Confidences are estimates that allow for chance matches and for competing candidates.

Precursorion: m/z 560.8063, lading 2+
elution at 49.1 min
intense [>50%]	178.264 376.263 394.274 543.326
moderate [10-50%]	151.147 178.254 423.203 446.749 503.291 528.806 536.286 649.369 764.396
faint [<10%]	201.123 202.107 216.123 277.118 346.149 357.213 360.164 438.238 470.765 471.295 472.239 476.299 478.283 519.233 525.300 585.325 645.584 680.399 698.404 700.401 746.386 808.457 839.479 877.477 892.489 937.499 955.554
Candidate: DLKDLITRM[+15.9949]
Est. probability: 99%
PTMs: oxidation on M9; Theoretical neutral mass: 1119.5958 Da; Share of listed intensity explained: 34%; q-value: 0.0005; Residues whose order the peaks leave open: T7-R8
Fragment matches: y8^2 at 503.29; y6 at 764.40; y7^2 at 446.75; prec-CH4SO^2 at 528.81; y5 at 649.37; y4 at 536.29; y3 at 423.20; b8^2 at 478.28; b4 at 472.24; b6 at 698.40; b6-H2O at 680.40; b5 at 585.33; y8-CH4SO^2 at 471.30; y7 at 892.49; y6-CH4SO at 700.40; b3 at 357.21; a2 at 201.12; y6-H2O at 746.39; b8 at 955.55; y7-NH3^2 at 438.24

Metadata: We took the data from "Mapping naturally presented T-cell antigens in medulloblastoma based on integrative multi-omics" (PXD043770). The material is from Homo sapiens. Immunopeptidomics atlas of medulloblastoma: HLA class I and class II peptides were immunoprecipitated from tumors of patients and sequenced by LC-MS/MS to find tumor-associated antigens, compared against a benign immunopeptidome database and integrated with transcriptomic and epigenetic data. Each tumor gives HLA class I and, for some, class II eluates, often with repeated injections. Which protease was used? None; the peptides were measured undigested. The mass spectrometer used was Orbitrap Fusion Lumos, with CID as the fragmentation method.